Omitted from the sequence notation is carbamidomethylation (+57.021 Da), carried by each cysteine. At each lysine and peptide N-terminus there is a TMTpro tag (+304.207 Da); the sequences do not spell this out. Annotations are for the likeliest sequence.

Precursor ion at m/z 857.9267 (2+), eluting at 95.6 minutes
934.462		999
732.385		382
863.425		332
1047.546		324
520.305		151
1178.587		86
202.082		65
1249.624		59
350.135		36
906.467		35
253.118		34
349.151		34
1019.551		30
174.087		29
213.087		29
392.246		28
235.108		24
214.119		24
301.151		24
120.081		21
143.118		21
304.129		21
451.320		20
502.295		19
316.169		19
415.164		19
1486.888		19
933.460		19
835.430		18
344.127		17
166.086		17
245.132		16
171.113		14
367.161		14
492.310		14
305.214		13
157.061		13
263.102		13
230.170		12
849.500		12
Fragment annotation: y_1 +F at 166.086; y_2 +S at 253.118; y_3 +N at 367.161; b_1 +S at 392.246; b_2 +Q at 520.305; b_4 +PD at 732.385; b_5 +M at 863.425; b_6 +A at 934.462; b_7 +I at 1047.546; b_8 +M at 1178.587; b_9 +A at 1249.624; y_2-18 at 235.108; y_3-18 at 349.151; y_3-17 at 350.135; b_2-18 at 502.295; a_2 at 492.310; a_5 at 835.430; a_6 at 906.467; a_7 at 1019.551; int AV-28 at 143.118; int AV at 171.113; int NS-28 at 174.087; int NS at 202.082; int PD at 213.087; int VN at 214.119; int IM at 245.132; int VNS at 301.151; int MAI at 316.169; int PDM at 344.127; int PDMA at 415.164; immonium F at 120.081; tag ion at 305.214
Best candidate: SQPDMAIMAVNSF (secure, 99%)
Mass error: -0.1 ppm; Explained intensity: 96%; Bond coverage: 11 of 12; Source protein: AP-2 complex subunit beta (Ap2b1, P62944); Position in protein: 79-91; Neutral mass: 1713.839 Da; Peptide ends: one end was not made by the enzyme

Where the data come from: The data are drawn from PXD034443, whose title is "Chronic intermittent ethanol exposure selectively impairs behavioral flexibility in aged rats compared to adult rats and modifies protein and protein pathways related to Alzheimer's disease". Sample from Rattus norvegicus. Sample details: material: hippocampus; time: young adult (8 weeks old at start); tmt mix: ethanol gavage and water gavage rats; fraction: 24. Cleavage enzyme: trypsin. Instrument used: Q Exactive HF.